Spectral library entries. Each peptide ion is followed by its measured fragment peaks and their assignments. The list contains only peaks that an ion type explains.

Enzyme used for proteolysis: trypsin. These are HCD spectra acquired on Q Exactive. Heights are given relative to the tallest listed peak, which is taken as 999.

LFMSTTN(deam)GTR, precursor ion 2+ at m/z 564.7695
1015.442 ... 76 (y9)
868.378 ... 591 (y8)
737.339 ... 398 (y7)
650.307 ... 125 (y6)
549.259 ... 108 (y5)
448.214 ... 103 (y4)
333.187 ... 207 (y3)
261.159 ... 400 (b2)
233.164 ... 683 (a2)
175.118 ... 148 (y1)
120.081 ... 999 (imm(F))
104.053 ... 87 (imm(M))
86.097 ... 423 (imm(L/I))
Conf.: high